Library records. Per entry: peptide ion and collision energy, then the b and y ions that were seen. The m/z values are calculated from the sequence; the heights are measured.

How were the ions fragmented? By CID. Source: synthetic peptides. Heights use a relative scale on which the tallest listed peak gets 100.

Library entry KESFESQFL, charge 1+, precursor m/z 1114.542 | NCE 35
BEGIN PEAKS
	986.447  5 y(8)+
	983.447  100 b(8)+
	857.404  5 y(7)+
	836.378  44 b(7)+
	770.372  2 y(6)+
	708.320  26 b(6)+
	621.288  18 b(5)+
	492.245  5 b(4)+
	345.177  3 b(3)+
END PEAKS

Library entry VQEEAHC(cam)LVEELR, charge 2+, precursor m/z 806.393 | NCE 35
BEGIN PEAKS
	1437.668  10 b(12)+
	1384.653  32 y(11)+
	1324.584  28 b(11)+
	1255.610  25 y(10)+
	1195.541  19 b(10)+
	1126.567  55 y(9)+
	1066.499  36 b(9)+
	1055.530  98 y(8)+
	967.430  22 b(8)+
	918.471  100 y(7)+
	854.346  20 b(7)+
	758.441  36 y(6)+
	756.859  11 y(12)++
	719.338  2 b(12)++
	694.315  40 b(6)+
	692.830  49 y(11)++
	662.796  2 b(11)++
	645.357  31 y(5)+
	628.309  11 y(10)++
	563.787  9 y(9)++
	557.257  5 b(5)+
	546.288  44 y(4)+
	528.269  16 y(8)++
	486.219  6 b(4)+
	459.739  2 y(7)++
	417.246  19 y(3)+
	357.177  4 b(3)+
	288.203  25 y(2)+
	228.134  1 b(2)+
END PEAKS

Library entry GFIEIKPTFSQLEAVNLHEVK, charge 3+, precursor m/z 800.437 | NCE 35
BEGIN PEAKS
	1711.901  2 y(15)+
	1561.826  1 b(14)+
	1490.789  7 b(13)+
	1366.733  4 y(12)+
	1361.746  7 b(12)+
	1279.700  2 y(11)+
	1248.662  24 b(11)+
	1171.641  2 y(20)++
	1151.642  34 y(10)+
	1127.099  46 b(20)++
	1120.604  12 b(10)+
	1098.107  18 y(19)++
	1077.565  63 b(19)++
	1041.565  52 y(18)++
	1038.558  80 y(9)+
	1033.572  25 b(9)+
	1013.044  36 b(18)++
	977.044  60 y(17)++
	944.514  22 b(17)++
	920.502  69 y(16)++
	909.515  79 y(8)+
	887.972  7 b(16)++
	886.503  7 b(8)+
	856.454  100 y(15)++
	838.478  59 y(7)+
	830.951  8 b(15)++
	807.928  2 y(14)++
	785.456  12 b(7)+
	781.417  8 b(14)++
	757.404  16 y(13)++
	745.898  9 b(13)++
	739.410  78 y(6)+
	688.403  19 b(6)+
	683.870  7 y(12)++
	681.377  19 b(12)++
	640.354  6 y(11)++
	625.367  26 y(5)+
	624.835  6 b(11)++
	576.325  18 y(10)++
	560.805  32 b(10)++
	560.308  51 b(5)+
	519.783  5 y(9)++
	517.289  3 b(9)++
	512.283  36 y(4)+
	455.261  12 y(8)++
	447.224  31 b(4)+
	419.743  5 y(7)++
	375.224  11 y(3)+
	370.208  2 y(6)++
	344.705  3 b(6)++
	318.181  14 b(3)+
	246.181  7 y(2)+
END PEAKS

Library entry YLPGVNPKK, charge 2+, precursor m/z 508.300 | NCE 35
BEGIN PEAKS
	869.488  2 b(8)+
	741.393  2 b(7)+
	739.446  88 y(7)+
	642.393  4 y(6)+
	585.372  1 y(5)+
	486.303  3 y(4)+
	426.769  2 y(8)++
	372.261  1 y(3)+
	370.227  100 y(7)++
	277.155  18 b(2)+
END PEAKS

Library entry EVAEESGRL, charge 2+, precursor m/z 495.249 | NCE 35
BEGIN PEAKS
	860.447  3 y(8)+
	858.395  4 b(8)+
	761.379  52 y(7)+
	690.342  29 y(6)+
	645.273  5 b(6)+
	561.299  100 y(5)+
	558.241  8 b(5)+
	432.257  85 y(4)+
	430.727  18 y(8)++
	429.198  30 b(4)+
	381.193  37 y(7)++
	345.224  51 y(3)+
	300.155  4 b(3)+
	288.203  9 y(2)+
	229.118  14 b(2)+
END PEAKS